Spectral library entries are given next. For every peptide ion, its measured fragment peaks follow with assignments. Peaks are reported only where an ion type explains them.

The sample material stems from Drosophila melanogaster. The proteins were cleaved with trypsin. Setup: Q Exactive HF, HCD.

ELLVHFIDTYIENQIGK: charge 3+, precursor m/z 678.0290
147.113	10 y1
186.124	8 y2-H2O
204.135	38 y2
215.140	60 a2
243.109	12 int(NQ)
243.135	14 b2
285.134	13 int(HF)
317.218	24 y3
350.222	9 int(LVH)
372.151	14 int(ENQ)
428.255	9 y4-NH3
485.238	11 int(IENQ)
513.249	15 int(HFID)
542.292	12 y5-NH3
559.321	38 y5
574.334	30 b5-H2O
592.342	15 b5
670.355	15 y6-H2O
688.364	100 y6
721.408	31 b6-H2O
739.413	14 b6
801.450	80 y7
834.490	10 b7-H2O
949.515	33 b8-H2O
964.511	9 y8
1050.575	48 b9-H2O
1068.571	14 b9
Conf.: confident

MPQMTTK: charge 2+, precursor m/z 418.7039
70.066	72 Imm-P
84.045	10 Imm-Q-NH3
84.082	51 Imm-K-NH3
101.072	4 Imm-Q
104.053	100 Imm-M
129.102	34 y1-H2O
130.086	22 y1-NH3
147.113	43 y1
248.160	8 y2
344.667	6 y6-NH3^2
349.212	6 y3
353.184	60 y6^2
357.161	5 b3
480.249	10 y4
705.367	7 y6
Conf.: fairly confident

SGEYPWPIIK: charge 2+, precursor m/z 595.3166
84.045	8 Imm-E-H2O
84.081	6 Imm-K-NH3
86.097	22 Imm-L/I
102.055	38 Imm-E
117.066	19 a2
129.102	5 y1-H2O
130.087	7 y1-NH3
136.076	47 Imm-Y
145.061	64 b2
147.113	16 y1
183.149	4 int(PI-CO)
187.071	9 int(GE)
211.144	19 int(PI)
246.108	7 a3
256.144	6 int(PW-CO)
260.197	21 y2
274.103	75 b3
284.140	36 int(PW)
293.112	6 int(EY)
324.228	17 int(PII)
377.237	20 y6^2
381.195	5 int(PWP)
470.334	100 y4
494.277	17 int(PWPI)
607.358	5 int(PWPII)
656.411	18 y5
753.468	76 y6
Conf.: confident